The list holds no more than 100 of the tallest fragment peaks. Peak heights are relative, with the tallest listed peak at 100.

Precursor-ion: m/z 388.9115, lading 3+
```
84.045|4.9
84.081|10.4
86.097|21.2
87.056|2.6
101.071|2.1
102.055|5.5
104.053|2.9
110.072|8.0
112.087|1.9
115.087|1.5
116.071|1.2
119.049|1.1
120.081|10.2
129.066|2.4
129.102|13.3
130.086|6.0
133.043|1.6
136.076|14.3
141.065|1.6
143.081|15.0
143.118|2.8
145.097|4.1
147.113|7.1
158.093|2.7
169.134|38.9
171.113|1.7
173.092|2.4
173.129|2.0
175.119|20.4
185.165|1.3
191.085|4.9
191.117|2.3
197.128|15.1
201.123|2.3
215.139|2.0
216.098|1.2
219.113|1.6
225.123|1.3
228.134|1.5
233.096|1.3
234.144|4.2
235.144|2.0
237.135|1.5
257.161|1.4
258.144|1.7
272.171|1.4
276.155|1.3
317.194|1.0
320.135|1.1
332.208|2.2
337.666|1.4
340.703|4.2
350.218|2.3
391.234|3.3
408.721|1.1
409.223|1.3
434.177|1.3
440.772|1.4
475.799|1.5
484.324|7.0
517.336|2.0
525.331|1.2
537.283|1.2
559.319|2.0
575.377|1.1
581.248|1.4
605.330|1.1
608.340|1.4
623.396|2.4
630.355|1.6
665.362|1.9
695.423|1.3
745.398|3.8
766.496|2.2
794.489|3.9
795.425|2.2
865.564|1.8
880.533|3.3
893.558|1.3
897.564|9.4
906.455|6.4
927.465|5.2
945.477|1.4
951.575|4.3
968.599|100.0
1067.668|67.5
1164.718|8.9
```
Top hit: PVAGSLRPIVR
Conf.: 98%
PTMs: none; Formula: C52H93N17O13; Monoisotopic mass: 1163.7139 Da; Precursor mass error: -1.0 ppm; Share of listed intensity explained: 62%; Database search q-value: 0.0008; Stretches of unproven order: G4-R7, P8-V10
Peak assignments: y9 (968.599); y10 (1067.668); a2 (169.134); Imm-L/I (86.097); y1 (175.119); b2 (197.128); y8 (897.564); precursor (1164.718); y4 (484.324); y9-NH3 (951.575); y8-NH3 (880.533); int(VA-CO) (143.118); y1-NH3 (158.093); y5-NH3 (623.396); int(AG) (129.066); int(SL) (201.123); int(AG-CO) (101.071); int(SL-CO) (173.129); Imm-R-NH3 (112.087); int(GSL) (258.144); int(VA) (171.113); y9-H2O^2+ (475.799); int(VAG) (228.134); y8-NH3^2+ (440.772); y2-NH3 (257.161); y10-H2O^2+ (525.331); int(AGS) (216.098)

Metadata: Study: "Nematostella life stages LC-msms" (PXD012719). Origin (species): Nematostella vectensis. Proteolytic enzyme: trypsin. The instrument was Q Exactive. Charge deconvolution was applied to those fragments whose charge was readable.